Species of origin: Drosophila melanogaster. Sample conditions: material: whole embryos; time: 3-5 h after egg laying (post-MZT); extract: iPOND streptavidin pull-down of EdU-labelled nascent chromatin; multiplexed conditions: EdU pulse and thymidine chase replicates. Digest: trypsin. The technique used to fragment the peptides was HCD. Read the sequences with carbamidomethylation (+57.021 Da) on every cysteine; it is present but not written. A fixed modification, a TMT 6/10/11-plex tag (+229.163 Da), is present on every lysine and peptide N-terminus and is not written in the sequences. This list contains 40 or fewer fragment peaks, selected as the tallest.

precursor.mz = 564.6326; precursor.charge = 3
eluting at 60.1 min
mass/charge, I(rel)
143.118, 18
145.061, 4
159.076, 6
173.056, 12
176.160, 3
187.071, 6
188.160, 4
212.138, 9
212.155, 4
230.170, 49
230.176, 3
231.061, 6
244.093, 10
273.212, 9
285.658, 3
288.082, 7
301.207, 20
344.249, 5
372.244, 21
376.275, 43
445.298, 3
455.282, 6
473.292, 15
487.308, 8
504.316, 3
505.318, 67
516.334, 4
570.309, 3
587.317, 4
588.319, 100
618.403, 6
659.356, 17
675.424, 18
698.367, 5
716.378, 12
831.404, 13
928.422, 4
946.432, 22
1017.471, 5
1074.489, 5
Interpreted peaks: 376.28 (y1); 505.32 (y2); 618.40 (y3); 675.42 (y4); 301.21 (b1); 372.24 (b2); 473.29 (b3); 588.32 (b4); 659.36 (b5); 716.38 (b6); 831.40 (b7); 946.43 (b8); 1017.47 (b9); 1074.49 (b10); 487.31 (y2-H2O); 455.28 (b3-H2O); 570.31 (b4-H2O); 698.37 (b6-H2O); 928.42 (b8-H2O); 273.21 (a1); 344.25 (a2); 445.30 (a3); 145.06 (internal GD-CO); 159.08 (internal DA-CO); 173.06 (internal GD); 187.07 (internal DA); 231.06 (internal DD); 244.09 (internal DAG); 288.08 (internal GDD); 230.17 (intact tag)
Ranked matches:
#1 AATDAGDDAGIEK [99%]
Mods: only the fixed ones
Molecular formula: C65[13C]8H120N16[15N]2O27
Calculated mass: 1690.8779 Da
From protein: Flap endonuclease 1 (Fen1, Q7K7A9)
Location: 113-125
Precursor neutral mass: 1690.876 Da